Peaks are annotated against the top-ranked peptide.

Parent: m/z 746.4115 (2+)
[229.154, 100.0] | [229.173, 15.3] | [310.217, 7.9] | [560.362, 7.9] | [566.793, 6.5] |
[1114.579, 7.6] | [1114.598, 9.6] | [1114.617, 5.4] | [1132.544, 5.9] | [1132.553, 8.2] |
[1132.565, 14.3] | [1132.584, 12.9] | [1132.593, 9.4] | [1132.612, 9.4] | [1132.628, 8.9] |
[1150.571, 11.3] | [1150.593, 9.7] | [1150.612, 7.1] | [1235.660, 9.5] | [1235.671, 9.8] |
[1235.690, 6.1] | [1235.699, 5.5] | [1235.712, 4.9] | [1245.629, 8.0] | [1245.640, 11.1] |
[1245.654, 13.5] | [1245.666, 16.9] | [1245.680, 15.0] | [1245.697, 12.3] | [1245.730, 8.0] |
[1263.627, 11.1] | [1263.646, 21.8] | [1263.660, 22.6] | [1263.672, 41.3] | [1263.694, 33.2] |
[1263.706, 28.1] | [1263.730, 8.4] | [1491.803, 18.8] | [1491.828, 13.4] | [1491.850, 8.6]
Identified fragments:
  229.15 y2
  310.22 b3
  560.36 b5
  566.79 b12-18(2+)
  1132.58 b12-18
  1150.59 b12
  1235.69 a13
  1245.65 b13-18
  1263.67 b13
  1491.83 p
Proposed peptides:
- IPVIHGGTSNSSLPL (strong, 90%)
Modifications: none
Error: -0.6 ppm
Bonds covered: 4 of 14
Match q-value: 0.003
Source protein: Zinc finger FYVE domain-containing protein 16 (ZFYVE16, Q7Z3T8)
Organism: Homo sapiens
Measured neutral mass: 1490.808 Da
Order not shown by the fragments: I1-V3, I4-H5, G6-S12, P14-L15

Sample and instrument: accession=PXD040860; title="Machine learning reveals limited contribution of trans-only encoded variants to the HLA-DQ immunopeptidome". The sample was sourced from Homo sapiens. The sample: run type: fraction series; strain: IHW09090; material: HLA-homozygous B lymphoblastoid cells; medium: RPMI with 15% fetal bovine serum and sodium pyruvate; extract: HLA-DQ-bound peptides (SPVL3 antibody affinity eluate); fraction: RP-HPLC fraction 21. The samples were not digested with a protease. Spectra from TripleTOF 5600.